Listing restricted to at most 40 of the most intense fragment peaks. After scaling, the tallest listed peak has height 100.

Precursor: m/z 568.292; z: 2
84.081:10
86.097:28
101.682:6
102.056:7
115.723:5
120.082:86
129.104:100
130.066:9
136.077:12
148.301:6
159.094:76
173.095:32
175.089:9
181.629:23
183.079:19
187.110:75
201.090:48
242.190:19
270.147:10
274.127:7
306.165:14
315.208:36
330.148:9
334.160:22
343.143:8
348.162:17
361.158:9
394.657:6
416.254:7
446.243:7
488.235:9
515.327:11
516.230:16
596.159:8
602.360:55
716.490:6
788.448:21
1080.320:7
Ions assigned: 187.11 -> y2 +PA, 315.21 -> y3 +K, 515.33 -> y5 +SI, 602.36 -> y6 +S, 788.45 -> y7 +W, 201.09 -> b2 +EA, 348.16 -> b3 +F, 183.08 -> b2-H2O, 330.15 -> b3-H2O, 516.23 -> b4-H2O, 102.06 -> a1, 173.10 -> a2, 242.19 -> int IK, 306.17 -> int FW-CO, 334.16 -> int FW, 343.14 -> int WSS-H2O, 361.16 -> int WSS, 416.25 -> int SSIK, 84.08 -> immonium K-NH3, 86.10 -> immonium L/I, 120.08 -> immonium F, 159.09 -> immonium W
ID: EAFWSSIKPA
Assignment confidence: confident, 99%
Elemental formula: C54H78N12O15; Theoretical neutral mass: 1134.5710 Da; Precursor neutral mass: 1134.569 Da; Cleavage: one end was not made by the enzyme

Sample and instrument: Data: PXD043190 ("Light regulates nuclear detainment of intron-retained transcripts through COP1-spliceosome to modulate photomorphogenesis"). The sample originates from Arabidopsis thaliana. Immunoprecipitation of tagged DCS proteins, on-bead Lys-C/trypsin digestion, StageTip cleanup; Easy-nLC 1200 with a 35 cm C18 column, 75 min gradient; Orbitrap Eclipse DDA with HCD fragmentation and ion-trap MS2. The sample: genotype: DCS1 overexpression (YFP tag); treatment: immunoprecipitation bait DCS1 (YFP tag). Protein digestion was performed with trypsin. For these spectra the fragmentation method was HCD.